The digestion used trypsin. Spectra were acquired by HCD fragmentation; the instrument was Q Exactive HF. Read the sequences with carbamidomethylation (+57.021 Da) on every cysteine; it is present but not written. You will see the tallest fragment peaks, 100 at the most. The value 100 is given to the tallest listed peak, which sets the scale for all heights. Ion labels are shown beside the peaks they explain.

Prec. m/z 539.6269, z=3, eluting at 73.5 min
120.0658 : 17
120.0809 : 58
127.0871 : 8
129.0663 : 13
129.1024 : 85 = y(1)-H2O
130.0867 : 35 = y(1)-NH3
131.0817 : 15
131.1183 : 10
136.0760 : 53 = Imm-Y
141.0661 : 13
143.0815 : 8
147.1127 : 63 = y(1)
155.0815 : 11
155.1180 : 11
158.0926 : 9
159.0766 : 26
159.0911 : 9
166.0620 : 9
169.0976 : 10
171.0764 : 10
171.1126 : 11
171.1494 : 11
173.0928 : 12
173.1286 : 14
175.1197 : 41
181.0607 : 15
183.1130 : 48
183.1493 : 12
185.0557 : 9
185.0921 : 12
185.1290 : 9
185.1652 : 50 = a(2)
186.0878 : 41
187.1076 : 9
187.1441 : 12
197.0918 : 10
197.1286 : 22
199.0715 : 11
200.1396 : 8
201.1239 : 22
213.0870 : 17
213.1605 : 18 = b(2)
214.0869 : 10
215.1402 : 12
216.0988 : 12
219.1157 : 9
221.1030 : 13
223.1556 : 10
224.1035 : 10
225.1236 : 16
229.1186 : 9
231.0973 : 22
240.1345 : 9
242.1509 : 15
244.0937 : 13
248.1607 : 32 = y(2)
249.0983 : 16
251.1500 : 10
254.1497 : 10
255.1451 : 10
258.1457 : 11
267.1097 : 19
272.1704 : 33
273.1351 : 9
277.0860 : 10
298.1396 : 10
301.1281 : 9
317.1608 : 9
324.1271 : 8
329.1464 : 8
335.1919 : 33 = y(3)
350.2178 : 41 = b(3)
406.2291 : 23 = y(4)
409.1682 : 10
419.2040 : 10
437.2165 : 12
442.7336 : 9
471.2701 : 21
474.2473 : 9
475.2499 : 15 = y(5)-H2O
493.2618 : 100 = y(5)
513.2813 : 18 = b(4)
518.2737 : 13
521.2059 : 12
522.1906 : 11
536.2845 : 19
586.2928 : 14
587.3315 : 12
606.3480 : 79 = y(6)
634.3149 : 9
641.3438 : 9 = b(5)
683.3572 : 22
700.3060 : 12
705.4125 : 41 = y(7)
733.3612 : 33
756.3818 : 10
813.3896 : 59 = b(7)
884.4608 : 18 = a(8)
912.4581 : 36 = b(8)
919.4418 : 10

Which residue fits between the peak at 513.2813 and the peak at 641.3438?
The two peaks differ by 128.0625; this matches glutamine (Q), residue mass 128.0586.

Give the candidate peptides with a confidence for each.
LVHYQDGVVISASTK (prob. 99%)